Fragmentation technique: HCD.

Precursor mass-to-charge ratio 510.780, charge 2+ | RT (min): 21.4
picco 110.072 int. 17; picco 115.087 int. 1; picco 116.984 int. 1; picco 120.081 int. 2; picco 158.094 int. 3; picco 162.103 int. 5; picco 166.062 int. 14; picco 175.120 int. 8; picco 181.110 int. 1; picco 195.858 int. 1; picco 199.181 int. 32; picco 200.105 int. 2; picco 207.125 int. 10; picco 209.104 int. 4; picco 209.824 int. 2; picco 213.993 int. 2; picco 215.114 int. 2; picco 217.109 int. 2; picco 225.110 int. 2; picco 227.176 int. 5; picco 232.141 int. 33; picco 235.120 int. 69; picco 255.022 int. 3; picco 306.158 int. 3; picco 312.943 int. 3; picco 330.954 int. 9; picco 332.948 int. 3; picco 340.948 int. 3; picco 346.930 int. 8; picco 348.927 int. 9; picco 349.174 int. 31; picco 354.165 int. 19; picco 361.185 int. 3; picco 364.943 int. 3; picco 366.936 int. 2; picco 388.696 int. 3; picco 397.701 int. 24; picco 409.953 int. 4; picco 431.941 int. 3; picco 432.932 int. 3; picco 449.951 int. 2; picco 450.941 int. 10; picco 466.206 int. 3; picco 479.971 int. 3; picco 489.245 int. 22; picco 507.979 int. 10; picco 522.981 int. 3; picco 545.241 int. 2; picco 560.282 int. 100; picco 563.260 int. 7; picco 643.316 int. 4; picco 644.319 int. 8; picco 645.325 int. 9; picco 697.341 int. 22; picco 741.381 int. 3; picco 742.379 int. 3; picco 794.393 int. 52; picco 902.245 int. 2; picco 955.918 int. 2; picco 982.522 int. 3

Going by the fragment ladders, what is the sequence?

The precursor m/z of 510.780 at charge 2+ translates to a neutral mass of 1019.545 Da.

Series: y; read from: C-terminus; start: water plus a proton (19.018):
y1 175.120: +156.102 = R
y2 232.141: +57.021 = G
y3 361.185: +129.044 = E
y4 489.245: +128.060 = Q
y5 560.282: +71.037 = A
y6 697.341: +137.059 = H
y7 794.393: +97.052 = P
MH+ exceeds the last y ion by 226.16, corresponding to possibly L/I + L/I

That gives {226.16}PHAQEGR; these steps do not settle the rest.

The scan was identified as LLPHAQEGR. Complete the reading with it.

- LL: calculated 226.168, observed 226.16
Total: 1019.551 Da calculated, 1019.545 Da from the precursor.

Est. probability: 90%
Fragment matches:
110.072: imm(H)
158.094: y1-NH3
175.120: y1
181.110: int HA-CO
199.181: a2
200.105: int AQ
207.125: int PH-CO
209.104: int HA
215.114: y2-NH3
227.176: b2
232.141: y2
235.120: int PH
306.158: int PHA
349.174: y6++
361.185: y3
388.696: y7-H2O++
397.701: y7++
466.206: int HAQE
489.245: y4
560.282: y5
563.260: int PHAQE
697.341: y6
794.393: y7